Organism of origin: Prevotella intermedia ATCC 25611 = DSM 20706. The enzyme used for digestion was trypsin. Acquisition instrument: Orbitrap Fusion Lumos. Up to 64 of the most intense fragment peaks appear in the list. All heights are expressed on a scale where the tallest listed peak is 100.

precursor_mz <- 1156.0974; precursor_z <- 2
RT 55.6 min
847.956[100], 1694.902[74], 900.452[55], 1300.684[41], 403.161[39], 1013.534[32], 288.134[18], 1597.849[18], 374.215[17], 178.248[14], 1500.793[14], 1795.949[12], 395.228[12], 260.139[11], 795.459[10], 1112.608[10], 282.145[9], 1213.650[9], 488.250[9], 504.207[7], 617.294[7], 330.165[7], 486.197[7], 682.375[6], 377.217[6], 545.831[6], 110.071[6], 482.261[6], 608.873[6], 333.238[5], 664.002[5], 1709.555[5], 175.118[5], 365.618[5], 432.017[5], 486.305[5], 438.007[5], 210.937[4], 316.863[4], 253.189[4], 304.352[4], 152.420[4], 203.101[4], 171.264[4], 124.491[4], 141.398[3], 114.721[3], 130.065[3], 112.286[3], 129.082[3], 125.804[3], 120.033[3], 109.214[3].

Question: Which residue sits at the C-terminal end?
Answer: It is arginine (R).

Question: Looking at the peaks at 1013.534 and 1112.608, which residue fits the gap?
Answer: The residue matching the gap of 99.074 is valine (V), residue mass 99.068.

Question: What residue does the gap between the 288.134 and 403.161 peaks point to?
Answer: Gap 115.027: aspartate (D), residue mass 115.027.

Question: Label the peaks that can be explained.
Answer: y16^2 at 847.956, y16 at 1694.902, y8 at 900.452, y12 at 1300.684, b3 at 403.161, y9 at 1013.534, b2 at 288.134, y15 at 1597.849, y3 at 374.215, y14 at 1500.793, y17 at 1795.949, internal-PPSI at 395.228, a2 at 260.139, y10 at 1112.608, internal-PPS at 282.145, y11 at 1213.650, b5 at 617.294, internal-DIT at 330.165, internal-PPSIS at 482.261, y1 at 175.118

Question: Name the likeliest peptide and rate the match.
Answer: TWDITPPSISTVLPNVTDAQR (confidence 0.99)

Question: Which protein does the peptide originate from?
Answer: Transglutaminase (CTI18_08660, A0A2G8ID53), residues 354 to 374 (not unique: other genes encoding it, 12).